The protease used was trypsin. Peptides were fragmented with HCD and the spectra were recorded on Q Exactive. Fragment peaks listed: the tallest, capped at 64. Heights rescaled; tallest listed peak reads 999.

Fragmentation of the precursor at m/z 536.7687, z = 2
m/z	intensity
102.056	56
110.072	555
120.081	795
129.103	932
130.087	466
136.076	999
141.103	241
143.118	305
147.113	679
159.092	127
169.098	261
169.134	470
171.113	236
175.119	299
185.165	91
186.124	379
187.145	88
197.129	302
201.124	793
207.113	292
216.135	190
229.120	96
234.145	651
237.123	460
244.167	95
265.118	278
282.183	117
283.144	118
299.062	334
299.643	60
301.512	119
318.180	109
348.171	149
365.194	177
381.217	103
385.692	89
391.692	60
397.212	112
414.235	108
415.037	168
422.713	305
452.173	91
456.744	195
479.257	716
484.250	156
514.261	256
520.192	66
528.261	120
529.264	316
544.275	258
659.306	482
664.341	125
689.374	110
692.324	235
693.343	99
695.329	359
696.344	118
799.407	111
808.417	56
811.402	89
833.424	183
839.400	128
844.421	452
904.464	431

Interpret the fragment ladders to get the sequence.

Precursor at m/z 536.7687 and 2+, hence neutral mass 1071.523 Da.

The y ladder begins at 19.018 (water plus a proton) and is read from the C-terminus:
y1 147.113: +128.095 = K
y2 234.145: +87.032 = S
y3 381.217: +147.072 = F
y4 544.275: +163.058 = Y
y5 659.306: +115.031 = D
y6 844.421: +185.115 = K(+57.02)
Last y ion to MH+: 228.11 = perhaps D + L/I, or E + V, or M + P (order unknown)

We read the b series from the N-terminus, starting from a proton (1.007):
b2 229.120: +228.113 = perhaps D + L/I, or E + V, or M + P (order unknown)
b3 414.235: +185.115 = K(+57.02)
b4 529.264: +115.029 = D
b5 692.324: +163.060 = Y
b6 839.400: +147.076 = F
Last b ion to MH+ minus water: 215.12 = perhaps K + S (order unknown)

These steps get as far as <228.113>K(cam)DYFSK, leaving the gaps open.

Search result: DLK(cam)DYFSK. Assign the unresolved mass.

228.113 Da is DL, whose residues add up to 228.111.
Peptide mass: 1071.524 Da (calculated).

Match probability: 0.90
Peak labels: 120.081 -> imm F, 129.103 -> y1-H2O, 130.087 -> y1-NH3, 136.076 -> imm Y, 147.113 -> y1, 201.124 -> a2, 216.135 -> y2-H2O, 229.120 -> b2, 234.145 -> y2, 381.217 -> y3, 397.212 -> b3-NH3, 414.235 -> b3, 422.713 -> y6++, 479.257 -> y7++, 528.261 -> parent-NH3++, 529.264 -> b4, 544.275 -> y4, 659.306 -> y5, 692.324 -> b5, 811.402 -> a6, 839.400 -> b6, 844.421 -> y6